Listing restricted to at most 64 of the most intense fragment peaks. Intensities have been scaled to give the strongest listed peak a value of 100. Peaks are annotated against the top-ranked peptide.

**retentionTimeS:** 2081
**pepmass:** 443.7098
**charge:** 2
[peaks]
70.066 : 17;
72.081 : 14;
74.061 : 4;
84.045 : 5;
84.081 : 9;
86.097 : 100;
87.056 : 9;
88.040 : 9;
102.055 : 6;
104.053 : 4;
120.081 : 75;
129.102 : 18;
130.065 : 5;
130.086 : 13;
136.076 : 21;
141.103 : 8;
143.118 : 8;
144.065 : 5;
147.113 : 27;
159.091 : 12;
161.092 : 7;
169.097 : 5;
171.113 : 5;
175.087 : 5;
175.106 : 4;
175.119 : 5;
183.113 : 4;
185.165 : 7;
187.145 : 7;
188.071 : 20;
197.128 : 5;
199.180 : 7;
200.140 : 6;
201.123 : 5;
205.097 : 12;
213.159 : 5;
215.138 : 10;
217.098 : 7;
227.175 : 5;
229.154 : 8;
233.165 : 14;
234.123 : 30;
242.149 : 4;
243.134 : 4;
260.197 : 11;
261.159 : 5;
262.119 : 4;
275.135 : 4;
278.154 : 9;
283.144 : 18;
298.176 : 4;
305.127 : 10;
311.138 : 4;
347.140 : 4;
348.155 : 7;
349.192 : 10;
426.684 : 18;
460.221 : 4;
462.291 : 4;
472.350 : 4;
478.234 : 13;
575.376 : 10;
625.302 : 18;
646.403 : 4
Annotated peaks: 147.11 (y(1) +K), 278.15 (y(2) +M), 349.19 (y(3) +A), 478.23 (y(4) +E), 625.30 (y(5) +F), 262.12 (b(2) +NF), 129.10 (y(1)-H2O), 130.09 (y(1)-NH3), 460.22 (y(4)-H2O), 87.06 (a(1)), 234.12 (a(2)), 348.16 (int. FEA), 84.05 (imm E-H2O), 84.08 (imm K-NH3), 102.06 (imm E), 104.05 (imm M), 120.08 (imm F)
Leading candidate: NFFEAMK (prob. 99%)
Monoisotopic mass: 885.4055 Da; Matched intensity: 36%; Bonds covered: 5 of 6; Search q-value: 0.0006; Protein match: Major facilitator superfamily (MFS) profile domain-containing protein (PSYICH_LOCUS11825, A0A9P0D9D0); Measured neutral mass: 885.405 Da; Order not fixed by the main ion series: N1-F2

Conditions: This sample is of Psylliodes chrysocephalus origin. The sample: material: whole body, adult females (pool of 4). The proteins had been digested by trypsin. Spectra were recorded on Q Exactive using HCD fragmentation.